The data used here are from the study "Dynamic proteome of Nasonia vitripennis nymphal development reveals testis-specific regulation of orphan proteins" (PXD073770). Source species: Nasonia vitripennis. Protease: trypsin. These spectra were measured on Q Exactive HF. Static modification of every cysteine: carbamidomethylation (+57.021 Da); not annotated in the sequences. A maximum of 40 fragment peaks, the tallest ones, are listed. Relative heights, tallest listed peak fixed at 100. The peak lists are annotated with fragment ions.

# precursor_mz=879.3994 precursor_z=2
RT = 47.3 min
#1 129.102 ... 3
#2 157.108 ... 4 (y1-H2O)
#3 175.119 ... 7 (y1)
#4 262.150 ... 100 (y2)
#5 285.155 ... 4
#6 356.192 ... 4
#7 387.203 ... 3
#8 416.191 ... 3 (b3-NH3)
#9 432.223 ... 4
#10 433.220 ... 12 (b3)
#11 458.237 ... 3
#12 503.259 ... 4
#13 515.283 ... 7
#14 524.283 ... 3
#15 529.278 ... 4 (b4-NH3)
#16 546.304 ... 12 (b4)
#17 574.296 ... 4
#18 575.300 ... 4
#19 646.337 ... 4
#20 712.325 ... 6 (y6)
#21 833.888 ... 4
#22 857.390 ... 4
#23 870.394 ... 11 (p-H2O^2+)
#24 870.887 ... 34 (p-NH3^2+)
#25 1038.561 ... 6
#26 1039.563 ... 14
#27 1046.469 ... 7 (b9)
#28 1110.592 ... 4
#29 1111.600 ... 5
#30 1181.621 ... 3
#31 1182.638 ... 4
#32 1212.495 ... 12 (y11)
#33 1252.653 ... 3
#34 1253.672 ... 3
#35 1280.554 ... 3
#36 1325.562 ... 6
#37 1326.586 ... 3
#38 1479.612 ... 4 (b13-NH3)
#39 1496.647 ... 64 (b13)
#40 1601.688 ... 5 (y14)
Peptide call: RFEIPGCGEYATDSR
Confidence in the match: confident, 99%
Other candidates: none in contention
Modifications: only the fixed ones | Theoretical neutral mass: 1756.7839 Da | Source protein: Glucose-methanol-choline oxidoreductase N-terminal domain-containing protein (A0A7M7IUA2) | Residues: 601-615 | Species: Nasonia vitripennis | Order not fixed by the main ion series: F2-E3, P5-E9, Y10-D13